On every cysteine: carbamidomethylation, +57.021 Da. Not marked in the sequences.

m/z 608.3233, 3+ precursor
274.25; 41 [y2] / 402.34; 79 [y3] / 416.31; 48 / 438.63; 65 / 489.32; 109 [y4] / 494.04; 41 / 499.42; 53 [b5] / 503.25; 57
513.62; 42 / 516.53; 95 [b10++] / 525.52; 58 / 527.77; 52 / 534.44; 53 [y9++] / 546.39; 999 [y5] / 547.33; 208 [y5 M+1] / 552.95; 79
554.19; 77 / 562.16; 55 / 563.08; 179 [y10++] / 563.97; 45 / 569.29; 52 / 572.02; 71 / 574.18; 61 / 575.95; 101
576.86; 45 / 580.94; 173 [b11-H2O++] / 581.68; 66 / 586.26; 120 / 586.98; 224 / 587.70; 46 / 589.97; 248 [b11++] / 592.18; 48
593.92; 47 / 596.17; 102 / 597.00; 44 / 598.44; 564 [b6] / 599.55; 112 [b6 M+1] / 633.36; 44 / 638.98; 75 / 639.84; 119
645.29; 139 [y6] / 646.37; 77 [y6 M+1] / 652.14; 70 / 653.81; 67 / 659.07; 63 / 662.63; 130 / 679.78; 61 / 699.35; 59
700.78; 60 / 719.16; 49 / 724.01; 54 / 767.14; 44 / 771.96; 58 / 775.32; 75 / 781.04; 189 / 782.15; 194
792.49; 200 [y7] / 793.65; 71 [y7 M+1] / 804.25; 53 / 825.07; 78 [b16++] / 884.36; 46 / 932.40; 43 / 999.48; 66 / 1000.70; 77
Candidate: AKIDAVTGQM[Oxidation]FVGSQVR 0.99
Calculated monoisotopic mass: 1821.9407 Da
Matched intensity: 51%
Bonds covered: 11 of 16
Protein: Eukaryotic translation initiation factor 3 subunit E (Tb11.01.3420, Q383C1)
Protein's organism: Trypanosoma brucei
Order not fixed by the main ion series: A1-A5, Q9-M10

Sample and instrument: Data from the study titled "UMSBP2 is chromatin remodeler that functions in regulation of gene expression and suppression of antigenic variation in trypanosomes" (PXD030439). The biological source of the sample is Trypanosoma brucei. The study examines whether the Trypanosoma brucei zinc-finger protein UMSBP2 acts as a chromatin remodeler. Proteins binding UMSBP2 were captured from cell lysate on an affinity column carrying UMSBP2, eluted with high salt, separated by SDS-PAGE, and gel bands were identified by LC-MS/MS. Sample conditions: material: cell lysate; treatment: affinity pull-down with TbUMSBP2 bait; extract: high-salt eluate, SDS-PAGE gel band, tryptic digest. Digestion was done with trypsin. Precursors were fragmented using CID; instrument: LTQ Orbitrap. Fragment tolerance: 0.5 m/z.